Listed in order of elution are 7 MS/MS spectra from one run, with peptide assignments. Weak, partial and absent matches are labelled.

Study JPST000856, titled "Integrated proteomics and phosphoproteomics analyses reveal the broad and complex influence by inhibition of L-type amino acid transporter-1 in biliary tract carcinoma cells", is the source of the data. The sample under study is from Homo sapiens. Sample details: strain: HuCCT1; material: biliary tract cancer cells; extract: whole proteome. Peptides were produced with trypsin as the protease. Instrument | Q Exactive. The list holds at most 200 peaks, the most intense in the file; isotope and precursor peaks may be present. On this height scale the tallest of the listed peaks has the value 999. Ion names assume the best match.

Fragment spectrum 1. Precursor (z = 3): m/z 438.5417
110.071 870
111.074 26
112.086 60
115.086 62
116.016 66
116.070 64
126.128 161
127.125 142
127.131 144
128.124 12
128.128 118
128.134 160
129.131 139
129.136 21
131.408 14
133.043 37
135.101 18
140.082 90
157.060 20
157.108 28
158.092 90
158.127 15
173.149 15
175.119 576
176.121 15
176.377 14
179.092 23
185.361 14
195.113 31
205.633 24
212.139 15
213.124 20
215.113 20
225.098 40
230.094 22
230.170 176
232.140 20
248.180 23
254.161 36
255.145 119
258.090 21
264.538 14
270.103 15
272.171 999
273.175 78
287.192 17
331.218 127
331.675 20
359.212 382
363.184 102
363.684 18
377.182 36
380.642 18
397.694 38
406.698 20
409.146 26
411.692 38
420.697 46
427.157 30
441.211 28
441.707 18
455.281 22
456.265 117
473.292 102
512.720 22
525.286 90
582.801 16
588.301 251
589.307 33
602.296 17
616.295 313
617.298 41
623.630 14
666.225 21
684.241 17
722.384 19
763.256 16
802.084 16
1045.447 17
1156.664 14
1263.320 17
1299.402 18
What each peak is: 175.119 -> y_1, 272.171 -> y_2, 359.212 -> b_1, 456.265 -> b_2, 616.295 -> b_3, 377.182 -> b_4²⁺, 420.697 -> b_5²⁺, 157.108 -> y_1-H2O, 158.092 -> y_1-NH3, 254.161 -> y_2-H2O, 255.145 -> y_2-NH3, 411.692 -> b_5-H2O²⁺, 512.720 -> b_7-H2O²⁺, 331.218 -> a_1, 588.301 -> a_3, 225.098 -> internal-HS, 230.094 -> internal-PC[+57.0215]-CO, 258.090 -> internal-PC[+57.0215], 427.157 -> internal-HSSD, 684.241 -> internal-PC[+57.0215]HSSD, 110.071 -> imm(H), 112.086 -> imm(R-NH3), 133.043 -> imm(C(cam)), 230.170 -> tag ion, 126.128 -> reporter ion, 127.125 -> reporter ion, 127.131 -> reporter ion, 128.124 -> reporter ion, 128.128 -> reporter ion, 128.134 -> reporter ion, 129.131 -> reporter ion, 129.136 -> reporter ion, 111.074 -> imm(H) M+1, 176.121 -> y_1 M+1, 273.175 -> y_2 M+1, 589.307 -> a_3 M+1, 617.298 -> b_3 M+1
Top candidate: [+229.1629]-EPC[+57.0215]HSSDPR (prob. 85%)
Modified residues: a TMT 6/10/11-plex tag on the N-terminus and carbamidomethylation on C3
Elemental formula: C50[13C]4H85N16[15N]O19S
Intensity explained: 81%
Protein match: Biotinidase (BTD, P43251)
Residues the ladder does not order: S6-D7

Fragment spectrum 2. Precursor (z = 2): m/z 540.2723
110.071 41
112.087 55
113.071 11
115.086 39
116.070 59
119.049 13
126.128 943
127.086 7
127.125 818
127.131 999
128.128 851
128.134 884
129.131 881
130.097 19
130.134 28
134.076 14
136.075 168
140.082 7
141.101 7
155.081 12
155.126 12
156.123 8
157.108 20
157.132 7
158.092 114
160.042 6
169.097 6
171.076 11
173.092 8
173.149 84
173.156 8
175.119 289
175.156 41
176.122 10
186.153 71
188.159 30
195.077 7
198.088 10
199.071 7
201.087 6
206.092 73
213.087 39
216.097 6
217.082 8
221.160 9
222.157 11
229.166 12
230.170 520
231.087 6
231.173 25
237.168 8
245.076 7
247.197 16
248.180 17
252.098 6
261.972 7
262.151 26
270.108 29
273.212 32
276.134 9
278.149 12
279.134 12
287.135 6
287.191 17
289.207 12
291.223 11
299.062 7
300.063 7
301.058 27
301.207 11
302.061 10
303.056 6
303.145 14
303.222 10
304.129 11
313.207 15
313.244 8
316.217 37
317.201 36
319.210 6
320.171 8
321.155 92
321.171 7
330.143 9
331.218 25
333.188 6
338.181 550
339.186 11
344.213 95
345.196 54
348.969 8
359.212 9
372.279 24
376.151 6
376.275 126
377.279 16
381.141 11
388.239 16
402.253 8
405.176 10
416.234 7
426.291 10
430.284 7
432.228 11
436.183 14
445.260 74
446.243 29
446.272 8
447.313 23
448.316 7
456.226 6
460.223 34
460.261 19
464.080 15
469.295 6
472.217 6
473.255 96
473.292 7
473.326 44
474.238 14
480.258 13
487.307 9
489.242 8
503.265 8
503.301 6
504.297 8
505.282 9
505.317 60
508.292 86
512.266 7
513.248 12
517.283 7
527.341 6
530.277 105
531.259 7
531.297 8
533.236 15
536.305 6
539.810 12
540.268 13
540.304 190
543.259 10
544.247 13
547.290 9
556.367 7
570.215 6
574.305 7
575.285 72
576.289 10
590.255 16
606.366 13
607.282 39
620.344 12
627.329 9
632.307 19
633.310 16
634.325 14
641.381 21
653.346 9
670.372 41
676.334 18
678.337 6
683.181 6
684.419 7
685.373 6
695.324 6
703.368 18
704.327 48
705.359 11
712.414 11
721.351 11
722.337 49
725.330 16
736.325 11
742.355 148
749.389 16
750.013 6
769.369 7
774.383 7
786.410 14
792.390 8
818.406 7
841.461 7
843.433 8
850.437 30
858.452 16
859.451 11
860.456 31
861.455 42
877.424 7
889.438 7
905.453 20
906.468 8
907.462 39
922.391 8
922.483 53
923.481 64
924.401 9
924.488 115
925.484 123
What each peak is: 175.119 -> y_1, 338.181 -> y_2, 607.282 -> y_5, 736.325 -> y_6, 344.213 -> b_1, 473.255 -> b_2, 530.277 -> b_3, 627.329 -> b_4, 742.355 -> b_5, 157.108 -> y_1-H2O, 158.092 -> y_1-NH3, 320.171 -> y_2-H2O, 321.155 -> y_2-NH3, 436.183 -> y_3-NH3, 533.236 -> y_4-NH3, 590.255 -> y_5-NH3, 456.226 -> b_2-NH3, 512.266 -> b_3-H2O, 513.248 -> b_3-NH3, 725.330 -> b_5-NH3, 316.217 -> a_1, 445.260 -> a_2, 531.259 -> parent-H2O²⁺, 540.268 -> parent²⁺, 270.108 -> internal-GPD, 376.151 -> internal-PDY, 112.087 -> imm(R-NH3), 136.075 -> imm(Y), 230.170 -> tag ion, 126.128 -> reporter ion, 127.125 -> reporter ion, 127.131 -> reporter ion, 128.128 -> reporter ion, 128.134 -> reporter ion, 129.131 -> reporter ion, 130.134 -> reporter ion, 176.122 -> y_1 M+1, 231.173 -> tag ion M+1, 339.186 -> y_2 M+1
Top candidate: [+229.1629]-NEGPDYR (prob. 55%)

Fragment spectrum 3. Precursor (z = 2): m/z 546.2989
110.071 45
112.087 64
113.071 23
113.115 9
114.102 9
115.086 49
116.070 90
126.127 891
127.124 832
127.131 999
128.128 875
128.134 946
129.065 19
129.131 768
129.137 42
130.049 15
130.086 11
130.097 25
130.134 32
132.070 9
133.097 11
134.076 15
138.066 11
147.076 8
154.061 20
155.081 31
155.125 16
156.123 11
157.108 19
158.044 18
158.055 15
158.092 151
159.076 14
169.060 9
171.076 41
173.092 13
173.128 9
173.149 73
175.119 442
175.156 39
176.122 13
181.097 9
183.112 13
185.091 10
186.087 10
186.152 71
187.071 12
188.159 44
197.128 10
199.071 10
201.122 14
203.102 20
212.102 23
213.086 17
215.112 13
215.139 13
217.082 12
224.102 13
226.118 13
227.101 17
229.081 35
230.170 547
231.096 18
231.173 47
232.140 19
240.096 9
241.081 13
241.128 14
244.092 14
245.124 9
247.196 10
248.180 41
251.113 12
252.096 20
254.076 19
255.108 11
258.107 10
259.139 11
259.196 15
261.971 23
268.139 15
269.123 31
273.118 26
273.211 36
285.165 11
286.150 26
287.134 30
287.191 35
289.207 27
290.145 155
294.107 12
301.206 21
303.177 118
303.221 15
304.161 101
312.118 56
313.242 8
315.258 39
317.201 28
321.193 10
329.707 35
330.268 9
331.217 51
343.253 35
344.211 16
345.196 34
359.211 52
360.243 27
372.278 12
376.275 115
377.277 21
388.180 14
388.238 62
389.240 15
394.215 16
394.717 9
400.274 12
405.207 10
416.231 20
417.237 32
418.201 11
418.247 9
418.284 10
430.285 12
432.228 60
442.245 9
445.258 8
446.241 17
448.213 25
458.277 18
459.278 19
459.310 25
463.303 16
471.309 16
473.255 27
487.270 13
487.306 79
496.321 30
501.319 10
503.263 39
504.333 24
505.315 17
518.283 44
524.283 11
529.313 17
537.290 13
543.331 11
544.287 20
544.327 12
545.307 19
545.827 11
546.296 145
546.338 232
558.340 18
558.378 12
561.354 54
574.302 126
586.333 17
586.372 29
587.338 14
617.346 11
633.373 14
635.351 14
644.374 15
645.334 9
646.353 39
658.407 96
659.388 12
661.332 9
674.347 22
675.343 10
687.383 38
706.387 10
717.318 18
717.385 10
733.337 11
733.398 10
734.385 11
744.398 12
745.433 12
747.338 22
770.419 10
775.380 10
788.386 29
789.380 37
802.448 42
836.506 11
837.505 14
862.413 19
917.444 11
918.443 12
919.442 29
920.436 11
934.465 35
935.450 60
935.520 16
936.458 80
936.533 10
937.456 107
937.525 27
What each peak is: 175.119 -> y_1, 290.145 -> y_2, 317.201 -> b_1, 446.241 -> b_2, 646.353 -> b_4, 745.433 -> b_5, 802.448 -> b_6, 157.108 -> y_1-H2O, 158.092 -> y_1-NH3, 273.118 -> y_2-NH3, 289.207 -> a_1, 418.247 -> a_2, 537.290 -> parent-H2O²⁺, 546.296 -> parent²⁺, 112.087 -> imm(R-NH3), 230.170 -> tag ion, 126.127 -> reporter ion, 127.124 -> reporter ion, 127.131 -> reporter ion, 128.128 -> reporter ion, 128.134 -> reporter ion, 129.131 -> reporter ion, 129.137 -> reporter ion, 130.134 -> reporter ion, 176.122 -> y_1 M+1, 231.173 -> tag ion M+1
Top candidate: [+229.1629]-SEISVGDR (prob. 55%)

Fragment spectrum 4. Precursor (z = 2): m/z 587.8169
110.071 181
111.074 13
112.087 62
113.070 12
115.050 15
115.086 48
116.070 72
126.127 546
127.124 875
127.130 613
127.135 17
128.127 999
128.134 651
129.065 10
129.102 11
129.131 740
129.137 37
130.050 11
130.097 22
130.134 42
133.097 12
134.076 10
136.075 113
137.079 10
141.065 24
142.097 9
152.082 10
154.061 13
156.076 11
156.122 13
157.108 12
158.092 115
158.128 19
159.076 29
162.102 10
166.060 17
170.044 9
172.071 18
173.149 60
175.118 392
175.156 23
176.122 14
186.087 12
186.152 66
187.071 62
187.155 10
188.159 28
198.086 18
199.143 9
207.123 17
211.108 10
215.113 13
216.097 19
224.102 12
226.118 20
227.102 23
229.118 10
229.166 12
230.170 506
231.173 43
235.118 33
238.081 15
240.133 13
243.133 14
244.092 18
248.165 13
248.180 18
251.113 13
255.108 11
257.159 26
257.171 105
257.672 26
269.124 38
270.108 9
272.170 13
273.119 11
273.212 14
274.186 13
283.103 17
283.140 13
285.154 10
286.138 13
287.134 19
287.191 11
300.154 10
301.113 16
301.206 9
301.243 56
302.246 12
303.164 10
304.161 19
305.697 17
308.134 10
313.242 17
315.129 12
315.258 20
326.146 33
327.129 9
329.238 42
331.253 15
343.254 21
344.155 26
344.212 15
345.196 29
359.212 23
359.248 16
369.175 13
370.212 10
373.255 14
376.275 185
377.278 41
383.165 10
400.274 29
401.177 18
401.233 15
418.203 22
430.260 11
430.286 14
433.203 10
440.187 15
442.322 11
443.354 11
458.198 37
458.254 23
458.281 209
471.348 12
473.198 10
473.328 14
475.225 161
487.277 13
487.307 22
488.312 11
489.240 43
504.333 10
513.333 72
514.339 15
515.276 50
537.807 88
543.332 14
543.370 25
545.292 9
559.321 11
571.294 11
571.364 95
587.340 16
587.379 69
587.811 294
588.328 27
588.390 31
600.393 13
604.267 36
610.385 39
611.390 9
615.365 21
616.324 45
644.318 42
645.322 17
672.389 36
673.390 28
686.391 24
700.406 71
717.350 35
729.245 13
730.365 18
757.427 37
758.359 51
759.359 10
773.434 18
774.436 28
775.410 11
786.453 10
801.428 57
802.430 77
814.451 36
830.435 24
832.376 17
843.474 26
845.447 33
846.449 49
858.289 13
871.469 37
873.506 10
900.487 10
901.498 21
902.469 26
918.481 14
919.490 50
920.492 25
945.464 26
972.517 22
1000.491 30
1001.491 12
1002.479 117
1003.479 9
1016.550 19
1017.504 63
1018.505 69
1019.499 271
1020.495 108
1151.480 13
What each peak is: 175.118 -> y_1, 304.161 -> y_2, 475.225 -> y_4, 604.267 -> y_5, 717.350 -> y_6, 830.435 -> y_7, 345.196 -> b_1, 458.281 -> b_2, 571.364 -> b_3, 700.406 -> b_4, 814.451 -> b_5, 871.469 -> b_6, 157.108 -> y_1-H2O, 158.092 -> y_1-NH3, 287.134 -> y_2-NH3, 344.155 -> y_3-NH3, 458.198 -> y_4-NH3, 430.286 -> a_2, 543.370 -> a_3, 786.453 -> a_5, 843.474 -> a_6, 587.811 -> parent²⁺, 283.103 -> internal-ENG-H2O, 301.113 -> internal-ENG, 112.087 -> imm(R-NH3), 230.170 -> tag ion, 126.127 -> reporter ion, 127.124 -> reporter ion, 127.130 -> reporter ion, 127.135 -> reporter ion, 128.127 -> reporter ion, 128.134 -> reporter ion, 129.131 -> reporter ion, 129.137 -> reporter ion, 130.134 -> reporter ion, 176.122 -> y_1 M+1, 231.173 -> tag ion M+1
Top candidate: [+229.1629]-DIIENGER (prob. 40%) or [+229.1629]-DIIENEGR (prob. 30%)

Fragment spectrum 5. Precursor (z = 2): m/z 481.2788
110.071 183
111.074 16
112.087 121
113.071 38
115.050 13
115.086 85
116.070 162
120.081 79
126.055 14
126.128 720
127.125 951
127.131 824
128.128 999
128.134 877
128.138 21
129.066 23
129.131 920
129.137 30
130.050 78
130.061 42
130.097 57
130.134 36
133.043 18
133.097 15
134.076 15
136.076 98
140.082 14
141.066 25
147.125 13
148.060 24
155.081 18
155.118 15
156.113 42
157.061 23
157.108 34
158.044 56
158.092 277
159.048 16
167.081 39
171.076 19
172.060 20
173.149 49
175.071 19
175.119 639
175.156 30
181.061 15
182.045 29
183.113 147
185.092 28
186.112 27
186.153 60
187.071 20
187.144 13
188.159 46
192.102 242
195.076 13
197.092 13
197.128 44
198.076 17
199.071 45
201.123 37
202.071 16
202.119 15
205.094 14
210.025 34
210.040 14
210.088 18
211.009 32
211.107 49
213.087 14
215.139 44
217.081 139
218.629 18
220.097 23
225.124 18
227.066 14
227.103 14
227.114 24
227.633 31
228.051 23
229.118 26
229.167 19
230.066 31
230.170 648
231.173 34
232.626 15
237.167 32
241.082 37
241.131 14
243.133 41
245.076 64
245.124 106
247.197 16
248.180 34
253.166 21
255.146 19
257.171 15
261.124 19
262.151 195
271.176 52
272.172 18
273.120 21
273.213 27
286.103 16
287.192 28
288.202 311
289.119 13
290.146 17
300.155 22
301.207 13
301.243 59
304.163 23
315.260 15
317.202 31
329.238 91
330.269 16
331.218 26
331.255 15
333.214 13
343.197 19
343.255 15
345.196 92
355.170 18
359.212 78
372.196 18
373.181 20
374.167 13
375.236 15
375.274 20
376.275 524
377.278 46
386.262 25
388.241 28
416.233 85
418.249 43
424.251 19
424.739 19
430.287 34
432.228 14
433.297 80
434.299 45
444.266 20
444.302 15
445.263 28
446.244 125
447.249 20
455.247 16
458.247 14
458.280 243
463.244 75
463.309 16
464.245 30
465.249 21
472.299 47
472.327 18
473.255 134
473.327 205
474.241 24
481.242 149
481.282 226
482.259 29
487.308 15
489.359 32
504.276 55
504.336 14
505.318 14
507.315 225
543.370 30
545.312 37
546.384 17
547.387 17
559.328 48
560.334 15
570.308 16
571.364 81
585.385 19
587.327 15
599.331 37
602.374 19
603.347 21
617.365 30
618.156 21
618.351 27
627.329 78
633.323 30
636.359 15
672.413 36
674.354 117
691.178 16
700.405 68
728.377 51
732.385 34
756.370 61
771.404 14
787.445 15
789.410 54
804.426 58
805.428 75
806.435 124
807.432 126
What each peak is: nothing assigned
Top candidate: unidentified

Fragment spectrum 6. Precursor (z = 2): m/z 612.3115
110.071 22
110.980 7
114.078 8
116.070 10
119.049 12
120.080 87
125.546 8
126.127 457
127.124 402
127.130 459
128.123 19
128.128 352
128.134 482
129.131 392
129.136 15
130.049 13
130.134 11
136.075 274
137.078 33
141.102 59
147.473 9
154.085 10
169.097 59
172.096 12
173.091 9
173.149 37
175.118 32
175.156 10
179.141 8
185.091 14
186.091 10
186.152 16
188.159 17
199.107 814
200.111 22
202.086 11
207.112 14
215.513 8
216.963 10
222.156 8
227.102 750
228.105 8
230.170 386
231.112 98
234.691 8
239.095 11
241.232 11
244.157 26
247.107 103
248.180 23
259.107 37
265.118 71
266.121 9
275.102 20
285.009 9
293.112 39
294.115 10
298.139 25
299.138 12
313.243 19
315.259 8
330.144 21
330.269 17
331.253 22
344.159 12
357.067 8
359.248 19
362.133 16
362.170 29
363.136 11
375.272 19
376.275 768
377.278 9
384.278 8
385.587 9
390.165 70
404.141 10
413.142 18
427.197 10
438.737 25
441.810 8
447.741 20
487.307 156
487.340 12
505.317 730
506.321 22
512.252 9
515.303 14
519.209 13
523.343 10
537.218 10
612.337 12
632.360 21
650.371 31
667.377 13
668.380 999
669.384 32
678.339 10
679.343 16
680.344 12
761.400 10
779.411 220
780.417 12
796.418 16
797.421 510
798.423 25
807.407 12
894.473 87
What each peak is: nothing assigned
Top candidate: none found

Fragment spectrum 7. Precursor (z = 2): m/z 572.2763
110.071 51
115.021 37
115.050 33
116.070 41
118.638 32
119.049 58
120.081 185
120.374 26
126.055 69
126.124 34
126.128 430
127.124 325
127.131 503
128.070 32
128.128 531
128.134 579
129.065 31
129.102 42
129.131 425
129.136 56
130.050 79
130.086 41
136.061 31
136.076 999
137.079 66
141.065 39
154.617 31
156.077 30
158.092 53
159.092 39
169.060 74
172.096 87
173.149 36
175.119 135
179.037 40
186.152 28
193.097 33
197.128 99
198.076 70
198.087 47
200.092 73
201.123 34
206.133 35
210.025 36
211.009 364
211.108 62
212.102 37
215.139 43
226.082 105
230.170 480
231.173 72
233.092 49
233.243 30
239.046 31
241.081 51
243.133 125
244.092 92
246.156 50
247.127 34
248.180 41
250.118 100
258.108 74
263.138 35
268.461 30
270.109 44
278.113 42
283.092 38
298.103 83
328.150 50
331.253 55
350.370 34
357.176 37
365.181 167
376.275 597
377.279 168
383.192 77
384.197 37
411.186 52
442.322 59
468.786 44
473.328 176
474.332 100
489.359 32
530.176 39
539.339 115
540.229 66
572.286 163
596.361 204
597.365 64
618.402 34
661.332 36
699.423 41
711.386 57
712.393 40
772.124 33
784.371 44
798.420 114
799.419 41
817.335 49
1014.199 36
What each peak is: nothing assigned
Top candidate: unassigned